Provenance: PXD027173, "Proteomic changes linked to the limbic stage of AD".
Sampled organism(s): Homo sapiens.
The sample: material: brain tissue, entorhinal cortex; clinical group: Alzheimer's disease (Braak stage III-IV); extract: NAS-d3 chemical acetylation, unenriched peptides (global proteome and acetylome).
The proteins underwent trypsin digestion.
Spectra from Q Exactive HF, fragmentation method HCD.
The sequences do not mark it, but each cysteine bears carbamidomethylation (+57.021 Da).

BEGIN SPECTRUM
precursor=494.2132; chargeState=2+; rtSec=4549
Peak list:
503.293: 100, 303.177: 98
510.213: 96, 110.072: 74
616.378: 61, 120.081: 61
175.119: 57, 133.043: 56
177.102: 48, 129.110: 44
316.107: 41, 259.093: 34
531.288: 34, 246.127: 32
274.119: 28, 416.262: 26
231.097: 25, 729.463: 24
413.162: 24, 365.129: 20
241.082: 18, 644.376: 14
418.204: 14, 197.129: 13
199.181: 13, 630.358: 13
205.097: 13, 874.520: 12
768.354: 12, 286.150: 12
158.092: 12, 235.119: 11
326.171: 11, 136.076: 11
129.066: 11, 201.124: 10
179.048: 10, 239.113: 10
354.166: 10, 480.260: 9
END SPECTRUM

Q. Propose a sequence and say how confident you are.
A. GFCLPPHC - 0.99

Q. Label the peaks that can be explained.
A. 510.213 y4, 110.072 immonium H, 120.081 immonium F, 133.043 immonium C(cam), 177.102 a2, 316.107 y2, 413.162 y3, 365.129 b3, 205.097 b2, 179.048 y1